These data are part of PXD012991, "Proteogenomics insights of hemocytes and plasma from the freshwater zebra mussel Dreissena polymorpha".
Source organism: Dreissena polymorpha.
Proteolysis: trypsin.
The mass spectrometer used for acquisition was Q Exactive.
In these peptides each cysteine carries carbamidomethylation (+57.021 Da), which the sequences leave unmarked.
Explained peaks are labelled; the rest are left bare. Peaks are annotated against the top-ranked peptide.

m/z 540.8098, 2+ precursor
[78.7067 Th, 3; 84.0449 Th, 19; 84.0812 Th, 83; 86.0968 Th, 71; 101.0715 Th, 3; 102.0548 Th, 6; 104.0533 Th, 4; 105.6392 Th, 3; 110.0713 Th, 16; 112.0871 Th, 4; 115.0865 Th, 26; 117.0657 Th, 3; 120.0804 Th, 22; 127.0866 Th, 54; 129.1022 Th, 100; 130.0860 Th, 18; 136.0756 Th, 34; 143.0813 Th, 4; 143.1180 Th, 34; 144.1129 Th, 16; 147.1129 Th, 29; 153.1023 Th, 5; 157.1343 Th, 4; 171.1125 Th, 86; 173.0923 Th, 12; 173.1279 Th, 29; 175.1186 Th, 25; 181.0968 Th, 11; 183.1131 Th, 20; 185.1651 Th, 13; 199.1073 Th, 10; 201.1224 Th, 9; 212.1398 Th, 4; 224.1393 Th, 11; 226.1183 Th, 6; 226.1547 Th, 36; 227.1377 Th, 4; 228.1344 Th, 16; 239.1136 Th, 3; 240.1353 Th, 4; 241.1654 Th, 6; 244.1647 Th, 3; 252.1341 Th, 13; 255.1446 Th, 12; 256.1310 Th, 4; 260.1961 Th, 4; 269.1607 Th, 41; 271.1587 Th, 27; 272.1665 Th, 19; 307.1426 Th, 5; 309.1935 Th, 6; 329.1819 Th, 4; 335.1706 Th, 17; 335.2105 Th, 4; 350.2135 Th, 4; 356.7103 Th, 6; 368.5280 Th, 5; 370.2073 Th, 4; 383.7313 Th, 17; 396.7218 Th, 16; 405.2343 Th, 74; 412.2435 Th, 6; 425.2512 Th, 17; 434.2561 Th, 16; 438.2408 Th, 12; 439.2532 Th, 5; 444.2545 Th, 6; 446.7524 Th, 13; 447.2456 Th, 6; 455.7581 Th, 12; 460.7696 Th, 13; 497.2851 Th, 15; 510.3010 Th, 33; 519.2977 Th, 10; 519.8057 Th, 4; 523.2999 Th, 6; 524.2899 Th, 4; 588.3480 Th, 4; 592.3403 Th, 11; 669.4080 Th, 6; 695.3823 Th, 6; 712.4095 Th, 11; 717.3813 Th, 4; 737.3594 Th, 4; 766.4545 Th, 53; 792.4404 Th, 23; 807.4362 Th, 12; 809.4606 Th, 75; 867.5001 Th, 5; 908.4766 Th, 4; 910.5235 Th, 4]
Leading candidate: unknown